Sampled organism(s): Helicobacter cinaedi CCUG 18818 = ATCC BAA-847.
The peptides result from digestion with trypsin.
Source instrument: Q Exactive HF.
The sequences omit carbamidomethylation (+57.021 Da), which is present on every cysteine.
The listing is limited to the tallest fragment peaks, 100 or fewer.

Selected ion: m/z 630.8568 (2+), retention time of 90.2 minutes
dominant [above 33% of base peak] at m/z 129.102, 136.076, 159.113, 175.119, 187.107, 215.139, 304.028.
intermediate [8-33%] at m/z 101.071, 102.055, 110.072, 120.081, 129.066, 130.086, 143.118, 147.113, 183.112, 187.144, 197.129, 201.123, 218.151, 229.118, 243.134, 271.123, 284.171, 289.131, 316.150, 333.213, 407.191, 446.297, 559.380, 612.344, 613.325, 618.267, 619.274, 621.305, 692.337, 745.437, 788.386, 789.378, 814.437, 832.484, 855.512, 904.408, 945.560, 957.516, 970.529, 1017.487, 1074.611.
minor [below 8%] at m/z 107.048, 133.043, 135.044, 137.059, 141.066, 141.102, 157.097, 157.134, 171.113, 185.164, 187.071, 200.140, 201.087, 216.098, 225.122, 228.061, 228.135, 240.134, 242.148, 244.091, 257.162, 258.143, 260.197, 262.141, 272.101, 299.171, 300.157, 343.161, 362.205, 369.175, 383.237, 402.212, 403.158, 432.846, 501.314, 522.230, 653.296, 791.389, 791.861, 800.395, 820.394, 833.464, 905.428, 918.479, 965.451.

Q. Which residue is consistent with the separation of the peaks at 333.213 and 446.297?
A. They sit 113.084 apart, and that matches leucine or isoleucine (L/I) (residue mass 113.084).

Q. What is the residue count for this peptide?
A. 12 amino acid residues.

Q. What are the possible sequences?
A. SVELSGEILSVK
Match confidence: high, 99%

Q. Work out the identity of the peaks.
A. y1 = 147.113, y3 = 333.213, y4 = 446.297, y5 = 559.380, y8 = 832.484, y9 = 945.560, y10 = 1074.611, b2 = 187.107, b3 = 316.150, y1-H2O = 129.102, y1-NH3 = 130.086, a2 = 159.113, internal LSG-H2O = 240.134, internal LSG = 258.143, internal GEI = 300.157, immonium E = 102.055

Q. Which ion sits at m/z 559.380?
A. m/z 559.380 is identified as y5, representing the last 5 residues (ILSVK), charge 1+.